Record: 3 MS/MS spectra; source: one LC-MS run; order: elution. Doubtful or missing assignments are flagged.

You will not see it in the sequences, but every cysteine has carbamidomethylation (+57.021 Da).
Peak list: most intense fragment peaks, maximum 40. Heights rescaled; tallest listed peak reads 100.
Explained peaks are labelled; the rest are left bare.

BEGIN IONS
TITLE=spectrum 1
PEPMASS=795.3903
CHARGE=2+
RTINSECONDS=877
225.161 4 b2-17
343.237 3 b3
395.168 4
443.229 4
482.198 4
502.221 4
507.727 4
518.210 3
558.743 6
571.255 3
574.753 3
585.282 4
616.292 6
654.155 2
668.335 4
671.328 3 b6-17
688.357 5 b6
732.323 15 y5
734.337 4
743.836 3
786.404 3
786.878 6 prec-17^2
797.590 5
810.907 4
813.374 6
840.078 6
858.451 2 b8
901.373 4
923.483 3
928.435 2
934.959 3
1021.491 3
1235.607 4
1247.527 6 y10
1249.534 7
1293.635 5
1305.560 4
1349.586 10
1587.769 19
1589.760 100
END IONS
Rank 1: LKTEDTAVYYCAR
Probability: 40%

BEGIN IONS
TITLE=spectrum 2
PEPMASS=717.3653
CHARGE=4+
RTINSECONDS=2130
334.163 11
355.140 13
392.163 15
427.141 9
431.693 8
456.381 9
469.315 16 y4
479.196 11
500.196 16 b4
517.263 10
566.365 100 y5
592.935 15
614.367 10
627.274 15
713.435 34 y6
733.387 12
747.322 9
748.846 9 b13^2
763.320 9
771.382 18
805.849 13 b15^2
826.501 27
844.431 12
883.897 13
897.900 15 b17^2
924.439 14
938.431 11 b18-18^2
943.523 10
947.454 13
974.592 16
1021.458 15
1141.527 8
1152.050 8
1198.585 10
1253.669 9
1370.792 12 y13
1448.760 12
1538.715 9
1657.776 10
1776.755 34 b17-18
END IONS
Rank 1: THTCPPCPAPELLGGPSVFLFPPKPK with a sodium ion in place of a proton (+21.982 Da) (unlocalised)
Probability: 40%

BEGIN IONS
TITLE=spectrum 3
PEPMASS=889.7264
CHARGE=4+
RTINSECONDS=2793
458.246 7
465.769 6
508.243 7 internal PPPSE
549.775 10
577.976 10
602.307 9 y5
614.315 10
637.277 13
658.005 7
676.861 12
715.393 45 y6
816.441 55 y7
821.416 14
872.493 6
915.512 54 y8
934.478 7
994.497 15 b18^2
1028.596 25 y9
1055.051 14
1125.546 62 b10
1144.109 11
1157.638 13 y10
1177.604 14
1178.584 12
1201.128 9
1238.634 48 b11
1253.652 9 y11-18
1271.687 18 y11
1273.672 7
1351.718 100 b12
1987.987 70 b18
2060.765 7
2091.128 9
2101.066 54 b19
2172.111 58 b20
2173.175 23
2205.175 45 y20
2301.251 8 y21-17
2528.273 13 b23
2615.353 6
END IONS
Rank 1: SGNTFRPEVHLLPPPSEELALNELVTLT[Dehydrated]CLAR
Probability: 35%

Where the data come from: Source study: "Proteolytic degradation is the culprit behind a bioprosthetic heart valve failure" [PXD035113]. The sample material stems from Homo sapiens. The enzyme used for digestion was trypsin. Instrument: maXis.